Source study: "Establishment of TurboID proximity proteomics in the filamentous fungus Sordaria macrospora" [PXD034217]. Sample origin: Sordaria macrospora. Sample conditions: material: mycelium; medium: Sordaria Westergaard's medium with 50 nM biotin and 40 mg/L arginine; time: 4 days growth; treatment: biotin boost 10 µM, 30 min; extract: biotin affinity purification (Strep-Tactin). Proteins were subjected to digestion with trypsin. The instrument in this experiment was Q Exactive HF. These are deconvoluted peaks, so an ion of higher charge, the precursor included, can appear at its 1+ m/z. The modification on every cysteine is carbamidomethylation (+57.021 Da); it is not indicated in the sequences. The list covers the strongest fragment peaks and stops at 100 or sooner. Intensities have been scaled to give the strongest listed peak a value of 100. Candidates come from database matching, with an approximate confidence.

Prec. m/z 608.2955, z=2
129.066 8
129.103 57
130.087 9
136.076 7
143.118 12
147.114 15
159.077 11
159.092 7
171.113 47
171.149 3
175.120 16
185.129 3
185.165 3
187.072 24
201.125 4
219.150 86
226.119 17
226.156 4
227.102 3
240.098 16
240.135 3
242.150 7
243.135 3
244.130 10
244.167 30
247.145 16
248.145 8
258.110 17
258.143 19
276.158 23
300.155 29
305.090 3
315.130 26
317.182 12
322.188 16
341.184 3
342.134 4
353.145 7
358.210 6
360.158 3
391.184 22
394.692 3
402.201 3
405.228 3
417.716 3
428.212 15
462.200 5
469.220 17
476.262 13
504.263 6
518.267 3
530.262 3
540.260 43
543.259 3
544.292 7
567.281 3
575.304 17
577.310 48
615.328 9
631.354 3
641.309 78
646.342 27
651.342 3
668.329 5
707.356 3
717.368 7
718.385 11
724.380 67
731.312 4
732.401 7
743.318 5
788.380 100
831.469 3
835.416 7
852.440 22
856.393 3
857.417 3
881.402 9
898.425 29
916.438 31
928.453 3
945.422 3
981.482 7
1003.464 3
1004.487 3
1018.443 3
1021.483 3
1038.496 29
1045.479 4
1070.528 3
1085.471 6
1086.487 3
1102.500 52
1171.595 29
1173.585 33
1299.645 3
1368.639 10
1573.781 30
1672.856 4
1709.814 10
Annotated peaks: y1 +R = 175.120; y2 +F = 322.188; y3 +M(ox) = 469.220; y4 +A = 540.260; y5 +T = 641.309; y6 +F = 788.380; y6(2+) = 394.692; y7 +Q = 916.438; y8 +E = 1045.479; y9 +G = 1102.500; b2 +IG = 171.113; b3 +E = 300.155; b4 +Q = 428.212; y3-CH4SO = 405.228; y4-CH4SO = 476.262; y5-CH4SO = 577.310; y6-CH4SO = 724.380; y7-CH4SO = 852.440; y7-H2O = 898.425; y8-CH4SO = 981.482; y9-CH4SO = 1038.496; y9-NH3 = 1085.471; a2 = 143.118; GEQ internal = 315.130; GEQF internal = 462.200
Possible sequences:
- IGEQFTAM(ox)FR (high, 99%)
Modifications: oxidation on M8; Calculated monoisotopic mass: 1214.5754 Da; Bond coverage: 9 of 9; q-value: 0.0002; Measured neutral mass: 1214.576 Da; Stretches of unproven order: none